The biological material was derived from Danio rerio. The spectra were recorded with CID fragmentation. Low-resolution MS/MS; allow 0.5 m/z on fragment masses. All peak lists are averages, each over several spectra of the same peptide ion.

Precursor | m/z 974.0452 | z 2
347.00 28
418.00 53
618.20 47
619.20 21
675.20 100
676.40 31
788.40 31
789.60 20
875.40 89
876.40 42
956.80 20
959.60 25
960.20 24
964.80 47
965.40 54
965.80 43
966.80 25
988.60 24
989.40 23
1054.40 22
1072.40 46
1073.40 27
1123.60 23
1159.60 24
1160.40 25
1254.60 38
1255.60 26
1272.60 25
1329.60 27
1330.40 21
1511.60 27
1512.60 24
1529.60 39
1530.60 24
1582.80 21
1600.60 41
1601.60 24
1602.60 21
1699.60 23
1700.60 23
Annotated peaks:
347.00 → y3
418.00 → y4
618.20 → y6
675.20 → y7
788.40 → y8
875.40 → y9
988.60 → y10
1072.40 → b10
1159.60 → b11
1272.60 → b12
1329.60 → b13
1529.60 → b15
1600.60 → b16
1699.60 → b17
1054.40 → b10-H2O
1254.60 → b12-H2O
1511.60 → b15-H2O
1582.80 → b16-H2O
964.80 → precursor-H2O^2+
619.20 → y6 iso1
876.40 → y9 iso1
1073.40 → b10 iso1
1330.40 → b13 iso1
1530.60 → b15 iso1
1601.60 → b16 iso1
1700.60 → b17 iso1
Proposed sequence: DLAAVQM[Oxidation]TLLSLGSLAVTK
Assignment confidence: high, 90%
Modified residues: oxidation on M7
Molecular formula: C85H151N21O28S
Share of listed intensity explained: 71%
Cleavages seen: 8 of 18